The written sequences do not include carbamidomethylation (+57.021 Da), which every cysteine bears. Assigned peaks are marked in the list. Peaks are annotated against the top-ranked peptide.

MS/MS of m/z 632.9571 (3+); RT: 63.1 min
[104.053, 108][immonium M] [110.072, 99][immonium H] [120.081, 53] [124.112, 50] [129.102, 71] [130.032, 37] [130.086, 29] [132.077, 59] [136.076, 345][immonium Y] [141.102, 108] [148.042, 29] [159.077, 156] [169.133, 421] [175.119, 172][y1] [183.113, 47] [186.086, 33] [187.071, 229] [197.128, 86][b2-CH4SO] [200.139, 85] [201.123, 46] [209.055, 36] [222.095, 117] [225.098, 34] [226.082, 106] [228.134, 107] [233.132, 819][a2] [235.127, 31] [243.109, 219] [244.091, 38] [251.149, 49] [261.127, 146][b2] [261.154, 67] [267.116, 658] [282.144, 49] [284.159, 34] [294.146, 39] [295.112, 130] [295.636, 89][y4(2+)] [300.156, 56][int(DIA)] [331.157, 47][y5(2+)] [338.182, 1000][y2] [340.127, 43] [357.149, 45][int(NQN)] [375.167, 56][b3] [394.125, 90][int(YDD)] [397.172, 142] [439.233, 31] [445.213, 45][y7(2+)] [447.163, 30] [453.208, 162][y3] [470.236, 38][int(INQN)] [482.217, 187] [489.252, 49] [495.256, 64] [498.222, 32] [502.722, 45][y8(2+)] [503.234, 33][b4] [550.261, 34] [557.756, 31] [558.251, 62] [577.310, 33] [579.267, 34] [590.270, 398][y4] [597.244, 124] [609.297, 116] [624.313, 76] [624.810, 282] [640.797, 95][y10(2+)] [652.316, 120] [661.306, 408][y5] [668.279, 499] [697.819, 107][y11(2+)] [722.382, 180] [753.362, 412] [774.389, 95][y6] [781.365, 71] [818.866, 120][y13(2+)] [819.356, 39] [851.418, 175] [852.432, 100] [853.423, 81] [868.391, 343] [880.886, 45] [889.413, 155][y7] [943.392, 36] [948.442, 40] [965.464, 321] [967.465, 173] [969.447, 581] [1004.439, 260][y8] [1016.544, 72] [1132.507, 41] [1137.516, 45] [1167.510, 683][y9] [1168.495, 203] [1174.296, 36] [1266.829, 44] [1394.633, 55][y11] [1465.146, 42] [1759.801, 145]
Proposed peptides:
1) M[Oxidation]INQNIYDDIAHDYR: firm
Formula: C81H121N23O28S; Calculated mass: 1895.8472 Da; Share of listed intensity explained: 41%; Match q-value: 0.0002; Protein match: Uncharacterized protein, isoform B (Dmel\CG9313, A0A0B4LG18)

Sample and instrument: In terms of species, the sample is from Drosophila melanogaster. Proteomic analysis of sperm isolated from seminal vesicles of Drosophila melanogaster males to expand the sperm proteome. Sperm came from 7-day-old virgin and mated males, about 300 males pooled per replicate, with two biological replicates per condition planned. Sperm in LDS buffer with reducing agent, 1D SDS-PAGE, in-gel trypsin digestion; nano C18 EASY-spray column, 120 min acetonitrile gradient; Q Exactive, data-dependent Top 20 MS/MS. Sample details: strain: w1118; material: sperm from seminal vesicles; time: 7 days old; medium: cornmeal medium. The proteins underwent trypsin digestion. The instrument was Q Exactive.